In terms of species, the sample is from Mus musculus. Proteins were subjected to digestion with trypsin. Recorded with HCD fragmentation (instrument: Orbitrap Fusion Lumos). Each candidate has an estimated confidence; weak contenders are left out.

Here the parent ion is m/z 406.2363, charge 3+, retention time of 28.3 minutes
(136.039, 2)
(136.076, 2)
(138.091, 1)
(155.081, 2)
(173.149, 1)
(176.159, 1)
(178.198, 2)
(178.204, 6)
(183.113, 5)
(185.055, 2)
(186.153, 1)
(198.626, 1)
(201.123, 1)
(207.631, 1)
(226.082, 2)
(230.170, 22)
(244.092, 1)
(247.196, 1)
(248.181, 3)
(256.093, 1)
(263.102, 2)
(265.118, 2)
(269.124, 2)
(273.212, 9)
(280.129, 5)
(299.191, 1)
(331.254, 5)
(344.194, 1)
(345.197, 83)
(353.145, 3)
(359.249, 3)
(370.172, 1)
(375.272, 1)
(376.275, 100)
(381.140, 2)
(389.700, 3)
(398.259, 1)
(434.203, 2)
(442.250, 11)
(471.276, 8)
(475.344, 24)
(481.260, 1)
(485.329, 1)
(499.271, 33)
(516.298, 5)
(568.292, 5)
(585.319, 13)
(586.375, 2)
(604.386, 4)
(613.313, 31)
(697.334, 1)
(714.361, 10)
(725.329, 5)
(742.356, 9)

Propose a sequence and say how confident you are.
* (+229.16)-DPGNEVK(+229.16) [99%]

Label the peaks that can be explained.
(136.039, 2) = ?
(136.076, 2) = ?
(138.091, 1) = ?
(155.081, 2) = int PG
(173.149, 1) = ?
(176.159, 1) = ?
(178.198, 2) = ?
(178.204, 6) = ?
(183.113, 5) = ?
(185.055, 2) = ?
(186.153, 1) = ?
(198.626, 1) = ?
(201.123, 1) = ?
(207.631, 1) = ?
(226.082, 2) = int NE-H2O
(230.170, 22) = intact tag
(244.092, 1) = int NE
(247.196, 1) = ?
(248.181, 3) = ?
(256.093, 1) = ?
(263.102, 2) = ?
(265.118, 2) = ?
(269.124, 2) = int PGN
(273.212, 9) = ?
(280.129, 5) = ?
(299.191, 1) = ?
(331.254, 5) = ?
(344.194, 1) = ?
(345.197, 83) = b1
(353.145, 3) = ?
(359.249, 3) = y1-NH3
(370.172, 1) = ?
(375.272, 1) = ?
(376.275, 100) = y1
(381.140, 2) = ?
(389.700, 3) = ?
(398.259, 1) = ?
(434.203, 2) = ?
(442.250, 11) = b2
(471.276, 8) = a3
(475.344, 24) = y2
(481.260, 1) = b3-H2O
(485.329, 1) = ?
(499.271, 33) = b3
(516.298, 5) = ?
(568.292, 5) = ?
(585.319, 13) = a4
(586.375, 2) = y3-H2O
(604.386, 4) = y3
(613.313, 31) = b4
(697.334, 1) = ?
(714.361, 10) = a5
(725.329, 5) = b5-NH3
(742.356, 9) = b5

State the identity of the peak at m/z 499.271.
m/z 499.271 is labelled b3, which refers to the first 3 residues (DPG), charge 1+.

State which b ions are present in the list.
b1, b2, b3, b4 and b5.

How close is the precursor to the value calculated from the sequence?
Error in ppm: +0.5 (calculated m/z 406.2361).

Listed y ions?
y1, y2 and y3.